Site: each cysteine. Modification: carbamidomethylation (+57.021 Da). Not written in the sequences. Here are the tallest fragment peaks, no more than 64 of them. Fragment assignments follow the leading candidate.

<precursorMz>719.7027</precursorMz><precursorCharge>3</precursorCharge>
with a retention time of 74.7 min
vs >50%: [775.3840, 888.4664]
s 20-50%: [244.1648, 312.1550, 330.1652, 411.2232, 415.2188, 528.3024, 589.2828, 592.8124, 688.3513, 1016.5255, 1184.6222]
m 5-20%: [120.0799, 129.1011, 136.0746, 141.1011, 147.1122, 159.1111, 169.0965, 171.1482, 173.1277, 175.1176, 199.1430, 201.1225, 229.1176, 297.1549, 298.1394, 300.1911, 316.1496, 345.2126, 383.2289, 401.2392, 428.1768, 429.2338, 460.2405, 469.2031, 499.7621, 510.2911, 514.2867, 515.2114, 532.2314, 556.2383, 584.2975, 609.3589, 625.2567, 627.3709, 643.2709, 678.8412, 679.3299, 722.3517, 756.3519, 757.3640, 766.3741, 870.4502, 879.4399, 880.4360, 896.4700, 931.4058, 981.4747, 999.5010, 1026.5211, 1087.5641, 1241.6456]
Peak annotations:
147.1122 → y1+ +K
244.1648 → y2+ +P
345.2126 → y3+ +T
460.2405 → y4+ +D
589.2828 → y5+ +E
688.3513 → y6+ +V
775.3840 → y7+ +S
888.4664 → y8+ +L
1016.5255 → y9+ +Q
1087.5641 → y10+ +A
1184.6222 → y11+ +P
592.8124 → y11++
1241.6456 → y12+ +G
678.8412 → y13++ +N[Deamidated]
722.3517 → y14++ +S
229.1176 → b2+ +ID
330.1652 → b3+ +T
429.2338 → b4+ +V
528.3024 → b5+ +V
627.3709 → b6+ +V
129.1011 → y1-H2O+
870.4502 → y8-H2O+
999.5010 → y9-NH3+
499.7621 → y9-H2O++
584.2975 → y11-NH3++
312.1550 → b3-H2O+
411.2232 → b4-H2O+
510.2911 → b5-H2O+
609.3589 → b6-H2O+
201.1225 → a2+
401.2392 → a4+
141.1011 → int PA-CO
169.0965 → int PA
171.1482 → int VV-CO
199.1430 → int VV
297.1549 → int PAQ
298.1394 → int DTV-H2O
300.1911 → int TVV
316.1496 → int DTV
415.2188 → int DTVV
Call: IDTVVVSSN[Deamidated]GPAQLSVEDTPK
Confidence: fairly high, 95%
Elemental formula: C92H153N23O36
Theoretical neutral mass: 2156.0849 Da
Explained intensity: 81%
Backbone bonds with an ion: 19 of 20
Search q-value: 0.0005
Precursor neutral mass: 2156.086 Da

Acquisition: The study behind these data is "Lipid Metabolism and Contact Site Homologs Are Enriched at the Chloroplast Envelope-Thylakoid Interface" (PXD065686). In terms of species, the sample is from Lathyrus oleraceus. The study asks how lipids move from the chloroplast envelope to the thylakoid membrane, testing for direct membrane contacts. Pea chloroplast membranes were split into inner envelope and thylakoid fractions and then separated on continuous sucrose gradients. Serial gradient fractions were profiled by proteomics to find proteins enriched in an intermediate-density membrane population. The sample: material: chloroplast membrane fraction; extract: sucrose gradient membrane fraction, in-gel tryptic digest. Protein cleavage by trypsin. Mass spectrometer used: Orbitrap Eclipse.